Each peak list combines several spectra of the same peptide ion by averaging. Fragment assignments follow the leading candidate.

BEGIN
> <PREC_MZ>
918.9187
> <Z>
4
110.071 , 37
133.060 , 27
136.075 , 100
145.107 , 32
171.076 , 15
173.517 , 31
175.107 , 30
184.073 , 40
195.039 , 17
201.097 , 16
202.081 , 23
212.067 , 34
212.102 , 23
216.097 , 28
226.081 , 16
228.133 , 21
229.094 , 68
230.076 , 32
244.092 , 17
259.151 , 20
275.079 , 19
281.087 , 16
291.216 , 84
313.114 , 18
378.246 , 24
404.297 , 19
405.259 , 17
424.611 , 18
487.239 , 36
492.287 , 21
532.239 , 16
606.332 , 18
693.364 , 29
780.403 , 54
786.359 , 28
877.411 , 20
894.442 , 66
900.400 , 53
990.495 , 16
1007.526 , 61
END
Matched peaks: {"y1": 291.216, "y2": 378.246, "y3": 492.287, "y4": 606.332, "y5": 693.364, "y6": 780.403, "y7": 894.442, "y8": 1007.526, "b1": 259.151, "b3": 487.239, "b6": 786.359, "b7": 900.400, "y7-NH3": 877.411, "y8-NH3": 990.495, "int NS-H2O": 184.073, "int NN-CO": 201.097, "int NS": 202.081, "int NT": 216.097, "int LN": 228.133, "int NN": 229.094, "int DN": 230.076, "int QD": 244.092, "int NC[+57.0215]": 275.079, "Imm-Y": 136.075, "whole tag": 145.107}
Candidate: [+144.1021]-NNNANNNYNNQDNTLNC[+57.0215]TTNNVLNSSNNSK[+144.1021] (0.90)
Modifications: an iTRAQ 4-plex tag on the N-terminus, carbamidomethylation on C17 and an iTRAQ 4-plex tag on K30
Bonds covered: 12 of 29

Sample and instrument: The sample originates from Plasmodium falciparum. These are HCD spectra.